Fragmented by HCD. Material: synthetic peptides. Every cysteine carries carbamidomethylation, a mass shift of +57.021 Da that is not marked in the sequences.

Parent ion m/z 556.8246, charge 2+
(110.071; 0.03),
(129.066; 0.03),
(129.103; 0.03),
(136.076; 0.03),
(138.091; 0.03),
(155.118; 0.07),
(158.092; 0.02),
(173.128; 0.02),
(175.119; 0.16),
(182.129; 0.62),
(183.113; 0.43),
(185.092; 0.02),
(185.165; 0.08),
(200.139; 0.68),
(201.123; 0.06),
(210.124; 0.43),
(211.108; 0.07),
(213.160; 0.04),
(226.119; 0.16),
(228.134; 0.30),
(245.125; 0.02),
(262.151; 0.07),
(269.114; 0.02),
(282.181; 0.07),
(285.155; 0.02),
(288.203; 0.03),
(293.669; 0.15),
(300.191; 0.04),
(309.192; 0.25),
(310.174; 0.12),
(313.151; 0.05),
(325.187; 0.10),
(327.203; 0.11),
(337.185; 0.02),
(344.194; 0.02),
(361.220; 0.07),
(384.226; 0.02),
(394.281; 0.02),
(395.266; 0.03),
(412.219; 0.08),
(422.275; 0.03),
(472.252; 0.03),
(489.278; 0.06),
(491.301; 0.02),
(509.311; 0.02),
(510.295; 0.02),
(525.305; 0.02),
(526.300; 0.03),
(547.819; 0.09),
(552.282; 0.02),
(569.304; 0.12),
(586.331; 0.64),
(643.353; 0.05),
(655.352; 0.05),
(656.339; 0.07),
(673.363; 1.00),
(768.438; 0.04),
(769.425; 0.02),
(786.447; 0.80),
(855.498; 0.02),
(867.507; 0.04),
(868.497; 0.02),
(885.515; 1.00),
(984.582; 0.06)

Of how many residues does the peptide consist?
Number of residues: 10.

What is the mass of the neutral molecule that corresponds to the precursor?
The expression (m/z − 1.00728) × 2 evaluates to 1111.635 Da.

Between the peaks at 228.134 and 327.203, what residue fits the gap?
The spacing of 99.069 matches valine (V), whose residue mass is 99.068.

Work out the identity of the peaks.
{"y1 +R": 175.119, "y2 +S": 262.151, "y3 +V": 361.220, "y4 +Q": 489.278, "y5 +P": 586.331, "y5^2+": 293.669, "y6 +S": 673.363, "y6^2+": 337.185, "y7 +I": 786.447, "y8 +V": 885.515, "y9 +V": 984.582, "b2 +QV": 228.134, "b3 +V": 327.203, "y1-NH3": 158.092, "y2-NH3": 245.125, "y3-NH3": 344.194, "y4-NH3": 472.252, "y5-NH3": 569.304, "y5-NH3^2+": 285.155, "y6-H2O": 655.352, "y6-NH3": 656.339, "y7-H2O": 768.438, "y7-NH3": 769.425, "y8-H2O": 867.507, "b2-H2O": 210.124, "b2-NH3": 211.108, "b3-H2O": 309.192, "b3-NH3": 310.174, "b4-H2O": 422.275, "b5-H2O": 509.311, "b5-NH3": 510.295, "a2": 200.139, "parent-H2O^2+": 547.819, "IS-CO internal": 173.128, "IS-H2O internal": 183.113, "SP internal": 185.092, "VI-CO internal": 185.165, "IS internal": 201.123, "VI internal": 213.160, "PQ internal": 226.119, "VIS-H2O internal": 282.181, "VIS internal": 300.191, "SPQ internal": 313.151, "PQV internal": 325.187, "SPQV internal": 412.219}

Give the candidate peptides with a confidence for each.
QVVISPQVSR (99%)

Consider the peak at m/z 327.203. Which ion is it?
The identity of the m/z 327.203 peak is b3: the first 3 residues (QVV), charge 1+.

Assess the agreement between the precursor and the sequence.
By calculation the m/z is 556.8248, which means an error of -0.3 ppm.